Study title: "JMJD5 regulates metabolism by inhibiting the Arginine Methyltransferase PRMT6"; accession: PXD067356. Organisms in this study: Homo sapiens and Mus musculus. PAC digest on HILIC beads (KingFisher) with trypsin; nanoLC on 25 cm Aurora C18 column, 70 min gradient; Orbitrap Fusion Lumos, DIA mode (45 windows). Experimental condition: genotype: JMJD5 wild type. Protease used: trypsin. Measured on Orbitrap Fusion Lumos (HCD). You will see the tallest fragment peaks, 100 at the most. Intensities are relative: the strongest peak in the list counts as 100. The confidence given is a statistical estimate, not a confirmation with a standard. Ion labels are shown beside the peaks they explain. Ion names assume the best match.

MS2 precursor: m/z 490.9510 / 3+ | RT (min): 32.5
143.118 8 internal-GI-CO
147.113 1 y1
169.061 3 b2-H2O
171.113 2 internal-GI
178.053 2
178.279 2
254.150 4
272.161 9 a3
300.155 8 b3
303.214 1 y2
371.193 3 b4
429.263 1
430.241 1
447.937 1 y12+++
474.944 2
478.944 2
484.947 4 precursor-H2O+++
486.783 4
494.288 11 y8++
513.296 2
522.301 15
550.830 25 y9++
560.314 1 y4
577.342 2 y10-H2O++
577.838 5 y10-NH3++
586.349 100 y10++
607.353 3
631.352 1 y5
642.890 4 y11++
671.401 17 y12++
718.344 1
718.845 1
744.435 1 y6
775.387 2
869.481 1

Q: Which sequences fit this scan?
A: (+42.01)-SGIALSRLAQERK, probability 0.99